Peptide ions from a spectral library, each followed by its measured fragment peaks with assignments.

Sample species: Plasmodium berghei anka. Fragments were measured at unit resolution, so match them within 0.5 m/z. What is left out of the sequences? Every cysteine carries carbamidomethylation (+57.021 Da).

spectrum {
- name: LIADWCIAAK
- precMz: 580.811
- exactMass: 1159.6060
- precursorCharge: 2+
| MZ | RelativeIntensity | Ion |
| ----- | ----- | ----- |
| 113.11 | 85 |  |
| 120.10 | 88 |  |
| 129.12 | 85 | y1-H2O |
| 130.14 | 68 |  |
| 131.15 | 53 |  |
| 133.14 | 107 |  |
| 136.14 | 71 |  |
| 143.11 | 55 |  |
| 147.21 | 71 | y1 |
| 157.10 | 68 |  |
| 159.13 | 136 | immonium W |
| 185.16 | 56 |  |
| 187.14 | 51 |  |
| 199.19 | 1000 | a2 |
| 200.21 | 112 |  |
| 218.17 | 48 | y2 |
| 227.16 | 269 | b2 |
| 289.13 | 139 | y3 |
| 345.18 | 52 |  |
| 347.13 | 57 |  |
| 373.07 | 54 |  |
| 390.21 | 56 |  |
| 402.22 | 96 | y4 |
| 442.14 | 68 |  |
| 460.13 | 46 |  |
| 462.09 | 47 |  |
| 533.10 | 107 |  |
| 555.21 | 53 |  |
| 562.19 | 126 | y5 |
| 563.19 | 48 | y5 isotope |
| 566.29 | 54 |  |
| 646.19 | 84 |  |
| 717.17 | 78 |  |
| 748.27 | 181 | y6 |
| 749.23 | 81 | y6 isotope |
| 863.25 | 185 | y7 |
| 864.22 | 68 | y7 isotope |
| 934.27 | 772 | y8 |
| 935.30 | 340 | y8 isotope |
| 1047.43 | 69 | y9 |
}
Match confidence: very high, 99%

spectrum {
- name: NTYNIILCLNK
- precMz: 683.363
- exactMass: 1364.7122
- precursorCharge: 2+
| MZ | RelativeIntensity | Ion |
| ----- | ----- | ----- |
| 120.15 | 378 |  |
| 129.11 | 448 |  |
| 136.13 | 793 | immonium Y |
| 143.18 | 1000 |  |
| 147.07 | 188 | y1 |
| 171.05 | 305 |  |
| 175.10 | 252 |  |
| 183.15 | 360 |  |
| 188.12 | 561 | a2 |
| 198.11 | 228 | b2-H2O |
| 200.15 | 180 |  |
| 211.17 | 277 |  |
| 216.08 | 327 | b2 |
| 226.10 | 176 |  |
| 227.14 | 207 |  |
| 228.11 | 228 |  |
| 261.11 | 383 | y2 |
| 274.08 | 244 |  |
| 278.13 | 257 |  |
| 299.11 | 186 |  |
| 341.15 | 174 |  |
| 374.25 | 280 | y3 |
| 379.11 | 224 | b3 |
| 387.11 | 284 |  |
| 391.16 | 176 |  |
| 476.10 | 175 | b4-NH3 |
| 493.15 | 185 | b4 |
| 534.18 | 463 | y4 |
| 647.23 | 539 | y5 |
| 648.16 | 183 | y5 isotope |
| 665.21 | 176 |  |
| 760.30 | 538 | y6 |
| 809.29 | 186 |  |
| 873.38 | 256 | y7 |
| 904.30 | 201 |  |
| 905.29 | 195 |  |
| 987.43 | 378 | y8 |
| 1066.41 | 324 |  |
| 1067.44 | 213 |  |
| 1150.46 | 250 | y9 |
}
Match confidence: very high, 99%